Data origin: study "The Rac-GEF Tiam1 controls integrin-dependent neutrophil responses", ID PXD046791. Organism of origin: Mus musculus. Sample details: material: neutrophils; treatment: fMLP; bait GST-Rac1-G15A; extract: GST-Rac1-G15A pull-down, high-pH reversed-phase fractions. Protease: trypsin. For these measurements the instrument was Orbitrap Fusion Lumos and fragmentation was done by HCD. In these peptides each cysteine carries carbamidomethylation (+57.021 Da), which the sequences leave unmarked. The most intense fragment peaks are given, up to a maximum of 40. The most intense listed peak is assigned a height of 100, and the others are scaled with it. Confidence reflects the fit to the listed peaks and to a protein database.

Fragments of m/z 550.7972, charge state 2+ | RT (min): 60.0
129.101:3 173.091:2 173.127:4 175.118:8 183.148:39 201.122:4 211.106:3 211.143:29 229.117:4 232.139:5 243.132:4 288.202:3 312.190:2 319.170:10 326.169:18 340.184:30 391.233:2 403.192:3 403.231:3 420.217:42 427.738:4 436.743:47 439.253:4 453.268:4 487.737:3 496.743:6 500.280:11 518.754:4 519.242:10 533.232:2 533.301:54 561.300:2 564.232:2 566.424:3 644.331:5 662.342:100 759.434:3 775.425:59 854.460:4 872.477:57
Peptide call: [+27.9949]-SLPLEITSGR [more likely than not, 75%]; S[+27.9949]LPLEITSGR [less likely, 10%]
Too few site-determining ions to place the modification firmly.
Source protein: Myosin IF (Myo1f, Q8CG29); Species: Mus musculus
Fragment matches, taking the likeliest candidate: 175.118 -> y1 | 183.148 -> int. LP-CO | 201.122 -> a2 | 211.106 -> b2-H2O | 211.143 -> int. LP | 229.117 -> b2 | 232.139 -> y2 | 243.132 -> int. LE | 319.170 -> y3 | 326.169 -> b3 | 340.184 -> int. PLE | 403.192 -> y4-NH3 | 420.217 -> y4 | 427.738 -> y8-H2O++ | 436.743 -> y8++ | 439.253 -> b4 | 453.268 -> int. LPLE | 533.301 -> y5 | 644.331 -> y6-H2O | 662.342 -> y6 | 775.425 -> y7 | 854.460 -> y8-H2O | 872.477 -> y8